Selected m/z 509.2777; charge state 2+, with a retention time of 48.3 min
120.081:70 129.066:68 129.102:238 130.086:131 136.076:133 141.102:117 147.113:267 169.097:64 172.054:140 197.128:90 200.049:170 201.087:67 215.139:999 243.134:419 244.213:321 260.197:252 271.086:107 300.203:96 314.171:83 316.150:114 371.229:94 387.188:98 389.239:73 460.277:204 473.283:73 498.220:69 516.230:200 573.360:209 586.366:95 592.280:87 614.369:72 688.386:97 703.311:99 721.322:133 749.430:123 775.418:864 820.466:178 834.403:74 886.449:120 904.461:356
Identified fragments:
y1+ 147.113
y2+ 260.197
y3+ 389.239
y4+ 460.277
y5+ 573.360
y6+ 688.386
y7+ 775.418
y8+ 904.461
b2+ 243.134
y1-H2O+ 129.102
y1-NH3+ 130.086
y3-H2O+ 371.229
y8-H2O+ 886.449
a2+ 215.139
int AE 201.087
int IAE 314.171
int SDI 316.150
int SDIA 387.188
Ranked matches:
* LESDIAELK, 0.99
Calculated monoisotopic mass: 1016.5390 Da | Mass error: +1.8 ppm | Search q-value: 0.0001 | Source protein: Myosin heavy chain (EHI_110180, C4LU72) | Position in protein: 1692-1700 | Precursor neutral mass: 1016.541 Da

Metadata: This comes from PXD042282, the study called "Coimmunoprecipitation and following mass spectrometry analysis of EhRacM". Species sampled: Entamoeba histolytica HM-1:IMSS. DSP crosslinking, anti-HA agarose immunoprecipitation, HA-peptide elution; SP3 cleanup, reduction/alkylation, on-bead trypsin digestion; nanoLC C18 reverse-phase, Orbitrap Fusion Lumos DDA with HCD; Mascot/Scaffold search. Sample conditions: strain: HM-1:IMSS; material: trophozoites; genotype: HA-EhRacM overexpression; treatment: DSP crosslinking; medium: BIS medium; extract: anti-HA co-immunoprecipitation eluate. Protease used: trypsin. Instrument: Orbitrap Fusion Lumos.